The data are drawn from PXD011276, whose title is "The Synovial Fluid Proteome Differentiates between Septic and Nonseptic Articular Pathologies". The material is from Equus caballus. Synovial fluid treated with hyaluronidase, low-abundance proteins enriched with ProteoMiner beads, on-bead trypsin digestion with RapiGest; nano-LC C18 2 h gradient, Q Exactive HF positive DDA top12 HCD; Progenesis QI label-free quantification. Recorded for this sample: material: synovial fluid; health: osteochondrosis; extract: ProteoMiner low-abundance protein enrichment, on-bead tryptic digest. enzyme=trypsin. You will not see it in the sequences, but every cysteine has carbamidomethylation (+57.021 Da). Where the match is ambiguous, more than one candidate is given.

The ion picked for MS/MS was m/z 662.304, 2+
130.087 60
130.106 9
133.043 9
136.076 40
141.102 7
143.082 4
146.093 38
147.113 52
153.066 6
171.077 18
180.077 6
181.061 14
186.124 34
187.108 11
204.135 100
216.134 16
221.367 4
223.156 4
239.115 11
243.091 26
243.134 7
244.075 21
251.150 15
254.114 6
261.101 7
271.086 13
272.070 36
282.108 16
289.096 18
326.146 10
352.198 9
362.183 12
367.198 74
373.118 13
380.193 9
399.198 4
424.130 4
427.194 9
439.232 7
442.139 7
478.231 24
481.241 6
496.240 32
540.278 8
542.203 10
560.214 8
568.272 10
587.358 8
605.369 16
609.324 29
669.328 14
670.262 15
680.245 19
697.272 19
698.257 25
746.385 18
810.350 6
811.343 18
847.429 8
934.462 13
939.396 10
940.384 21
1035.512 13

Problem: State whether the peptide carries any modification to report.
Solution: No modification to report.

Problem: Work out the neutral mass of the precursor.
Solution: It is 1322.593 Da, since (m/z − 1.00728) × 2 gives that value.

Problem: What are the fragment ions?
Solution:
130.087: y_1-NH3
133.043: C(cam) immonium
136.076: Y immonium
147.113: y_1
186.124: y_2-H2O
187.108: y_2-NH3
204.135: y_2
223.156: int. HL-CO
239.115: int. TH
243.134: int. LE
251.150: int. HL
261.101: a_2
271.086: b_2-H2O
272.070: b_2-NH3
289.096: b_2
326.146: int. STH
352.198: int. THL
362.183: int. HLE-H2O
367.198: y_3
373.118: b_3-NH3
380.193: int. HLE
427.194: int. TSTH
439.232: int. STHL
478.231: y_4-H2O
481.241: int. THLE
496.240: y_4
560.214: b_5-H2O
609.324: y_5
697.272: b_6-H2O
698.257: b_6-NH3
746.385: y_6
810.350: b_7-H2O
811.343: b_7-NH3
847.429: y_7
934.462: y_8
939.396: b_8-H2O
940.384: b_8-NH3
1035.512: y_9

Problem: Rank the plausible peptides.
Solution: QCTSTHLEYGK
Probability correct: 0.99